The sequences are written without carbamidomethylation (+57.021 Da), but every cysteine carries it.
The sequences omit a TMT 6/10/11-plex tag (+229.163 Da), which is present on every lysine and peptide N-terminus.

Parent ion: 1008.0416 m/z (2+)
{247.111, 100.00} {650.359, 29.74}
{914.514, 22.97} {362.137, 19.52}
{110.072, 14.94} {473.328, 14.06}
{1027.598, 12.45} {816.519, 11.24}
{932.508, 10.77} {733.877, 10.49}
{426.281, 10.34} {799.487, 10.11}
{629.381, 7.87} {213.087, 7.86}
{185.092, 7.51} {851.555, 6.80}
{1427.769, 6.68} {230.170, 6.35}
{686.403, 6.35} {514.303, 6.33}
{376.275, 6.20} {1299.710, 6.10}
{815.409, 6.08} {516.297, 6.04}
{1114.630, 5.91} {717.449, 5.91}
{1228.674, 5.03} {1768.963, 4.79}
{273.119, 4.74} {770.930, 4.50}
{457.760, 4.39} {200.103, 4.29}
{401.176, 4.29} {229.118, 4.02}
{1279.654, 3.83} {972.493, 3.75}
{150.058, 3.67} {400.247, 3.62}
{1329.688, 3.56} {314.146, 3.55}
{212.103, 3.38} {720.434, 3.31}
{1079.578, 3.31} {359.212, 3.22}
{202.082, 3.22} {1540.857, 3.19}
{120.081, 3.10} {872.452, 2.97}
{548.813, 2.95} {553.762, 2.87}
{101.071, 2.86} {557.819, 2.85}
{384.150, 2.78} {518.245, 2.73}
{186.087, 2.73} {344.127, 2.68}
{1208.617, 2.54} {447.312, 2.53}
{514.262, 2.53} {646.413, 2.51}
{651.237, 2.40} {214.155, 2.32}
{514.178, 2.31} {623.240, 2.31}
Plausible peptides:
  ASQLGLDISNAQIIDPM [0.99]
Modified residues: only the fixed ones; Molecular formula: C84[13C]4H148N21[15N]O29S; Calculated mass: 2014.0608 Da; Error: +3.9 ppm; Bonds covered: 14 of 16; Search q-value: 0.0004; Precursor neutral mass: 2014.069 Da; Termini: one end was not made by the enzyme; Order taken from the database: A1-Q3
Interpreted peaks: 101.071 Imm-Q; 150.058 y1; 185.092 internal DP-CO; 186.087 internal NA; 200.103 internal AQ; 202.082 internal SN; 213.087 internal DP; 229.118 internal LD; 230.170 whole tag; 247.111 y2; 273.119 internal SNA; 314.146 internal NAQ; 344.127 y3-H2O; 362.137 y3; 401.176 internal SNAQ; 516.297 b3; 629.381 b4; 686.403 b5; 799.487 b6; 914.514 b7; 1027.598 b8; 1114.630 b9; 1228.674 b10; 1299.710 b11; 1427.769 b12; 1540.857 b13; 1768.963 b15

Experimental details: Source species: Oceanidesulfovibrio marinus. The sample: run type: fraction series; strain: CS1; material: cells. Proteins were subjected to digestion with trypsin. Instrument = Q Exactive Plus; fragmentation = HCD.